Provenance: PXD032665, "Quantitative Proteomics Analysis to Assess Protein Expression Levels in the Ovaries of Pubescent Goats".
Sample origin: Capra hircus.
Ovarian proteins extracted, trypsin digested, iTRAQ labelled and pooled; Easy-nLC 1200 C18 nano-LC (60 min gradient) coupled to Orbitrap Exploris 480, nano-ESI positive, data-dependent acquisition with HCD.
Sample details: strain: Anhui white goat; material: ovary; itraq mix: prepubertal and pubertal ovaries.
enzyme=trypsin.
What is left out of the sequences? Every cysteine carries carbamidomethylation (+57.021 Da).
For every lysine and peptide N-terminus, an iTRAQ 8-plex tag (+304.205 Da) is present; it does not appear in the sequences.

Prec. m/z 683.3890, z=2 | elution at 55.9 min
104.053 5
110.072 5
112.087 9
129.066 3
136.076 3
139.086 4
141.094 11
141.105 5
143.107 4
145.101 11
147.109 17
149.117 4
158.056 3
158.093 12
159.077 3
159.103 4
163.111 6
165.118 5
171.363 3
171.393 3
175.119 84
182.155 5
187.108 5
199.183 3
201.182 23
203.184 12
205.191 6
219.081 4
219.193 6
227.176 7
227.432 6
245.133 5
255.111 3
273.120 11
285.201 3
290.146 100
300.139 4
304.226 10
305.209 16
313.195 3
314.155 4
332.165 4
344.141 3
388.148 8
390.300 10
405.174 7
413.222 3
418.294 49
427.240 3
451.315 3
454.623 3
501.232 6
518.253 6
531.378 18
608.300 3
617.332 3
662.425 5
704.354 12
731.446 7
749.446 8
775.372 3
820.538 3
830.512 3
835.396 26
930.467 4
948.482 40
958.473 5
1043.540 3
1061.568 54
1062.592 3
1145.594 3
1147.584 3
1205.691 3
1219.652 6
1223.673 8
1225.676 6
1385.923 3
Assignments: y1 = 175.12, y2 = 290.15, y3 = 405.17, y4 = 518.25, y5 = 617.33, y6 = 704.35, y7 = 835.40, y8 = 948.48, b1 = 418.29, b2 = 531.38, b3 = 662.43, b4 = 749.45, y1-17 = 158.09, y2-17 = 273.12, y3-17 = 388.15, y4-17 = 501.23, y8-18 = 930.47, b4-18 = 731.45, b5-18 = 830.51, a1 = 390.30, int(SV) = 187.11, int(MS) = 219.08, int(IM) = 245.13, int(IMS-18) = 314.16, int(IMS) = 332.17, imm(M) = 104.05, imm(R-17) = 112.09, intact tag = 305.21
Ranking:
  IIMSVLDDR (confidence 99%)
Modified residues: only the fixed ones
Molecular formula: C52[13C]7H104N15[15N]O18S
Calculated monoisotopic mass: 1364.7640 Da
Mass error: -0.4 ppm
Intensity explained: 61%
Observed mass: 1364.763 Da